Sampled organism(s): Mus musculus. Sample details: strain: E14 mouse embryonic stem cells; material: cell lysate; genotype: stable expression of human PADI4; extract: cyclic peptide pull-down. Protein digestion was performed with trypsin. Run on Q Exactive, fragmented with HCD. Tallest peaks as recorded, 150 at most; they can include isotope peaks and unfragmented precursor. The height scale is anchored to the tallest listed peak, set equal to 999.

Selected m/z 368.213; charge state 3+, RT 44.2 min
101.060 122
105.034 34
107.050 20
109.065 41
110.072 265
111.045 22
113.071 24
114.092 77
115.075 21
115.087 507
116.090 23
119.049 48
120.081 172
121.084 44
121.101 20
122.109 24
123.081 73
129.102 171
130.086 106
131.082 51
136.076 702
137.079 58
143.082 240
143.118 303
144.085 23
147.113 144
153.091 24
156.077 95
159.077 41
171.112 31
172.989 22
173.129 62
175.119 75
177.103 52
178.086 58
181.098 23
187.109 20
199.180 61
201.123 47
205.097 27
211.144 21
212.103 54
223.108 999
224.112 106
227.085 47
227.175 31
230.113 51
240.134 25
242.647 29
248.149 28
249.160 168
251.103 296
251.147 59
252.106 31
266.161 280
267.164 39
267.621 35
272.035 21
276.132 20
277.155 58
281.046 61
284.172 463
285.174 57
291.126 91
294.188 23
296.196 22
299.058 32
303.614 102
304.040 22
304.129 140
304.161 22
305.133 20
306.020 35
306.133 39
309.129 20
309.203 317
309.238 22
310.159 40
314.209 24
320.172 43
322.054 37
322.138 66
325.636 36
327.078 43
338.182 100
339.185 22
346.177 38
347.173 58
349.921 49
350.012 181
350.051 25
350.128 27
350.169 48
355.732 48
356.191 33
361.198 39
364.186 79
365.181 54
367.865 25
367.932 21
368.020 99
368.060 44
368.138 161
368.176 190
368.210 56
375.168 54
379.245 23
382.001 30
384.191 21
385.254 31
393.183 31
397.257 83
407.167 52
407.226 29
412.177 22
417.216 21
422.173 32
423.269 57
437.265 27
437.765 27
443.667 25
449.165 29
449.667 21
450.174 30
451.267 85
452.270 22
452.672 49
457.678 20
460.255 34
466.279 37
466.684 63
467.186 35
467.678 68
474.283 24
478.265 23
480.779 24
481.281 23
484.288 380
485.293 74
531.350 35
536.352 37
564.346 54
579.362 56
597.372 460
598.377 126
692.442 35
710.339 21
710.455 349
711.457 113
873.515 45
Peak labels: 147.113 (y1); 284.172 (y2); 397.257 (y3); 484.288 (y4); 242.647 (y4^2); 597.372 (y5); 710.455 (y6); 355.732 (y6^2); 873.515 (y7); 437.265 (y7^2); 480.779 (y8^2); 143.082 (b2); 230.113 (b3); 129.102 (y1-18); 130.086 (y1-17); 266.161 (y2-18); 379.245 (y3-18); 466.279 (y4-18); 579.362 (y5-18); 692.442 (y6-18); 212.103 (b3-18); 375.168 (b4-18); 115.087 (a2); 296.196 (internal-LLS-18); 304.129 (internal-ASY-18); 314.209 (internal-LLS); 320.172 (internal-SIH-18); 322.138 (internal-ASY); 338.182 (internal-SIH); 346.177 (internal-SYL-18); 364.186 (internal-SYL); 451.267 (internal-LSIH); 110.072 (Imm-H); 136.076 (Imm-Y); 116.090 (a2 M+1); 137.079 (Imm-Y M+1); 144.085 (b2 M+1); 267.164 (y2-18 M+1); 285.174 (y2 M+1); 305.133 (internal-ASY-18 M+1); 339.185 (internal-SIH M+1); 437.765 (y7^2 M+1); 452.270 (internal-LSIH M+1); 481.281 (y8^2 M+1); 485.293 (y4 M+1); 598.377 (y5 M+1); 711.457 (y6 M+1)
Interpretation: AASYLLSIHK
Match probability: 0.99
Elemental formula: C51H83N13O14
Explained intensity: 47%
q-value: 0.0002
Protein: Gem-associated protein 5 (Gemin5, Q8BX17)
Order not shown by the fragments: none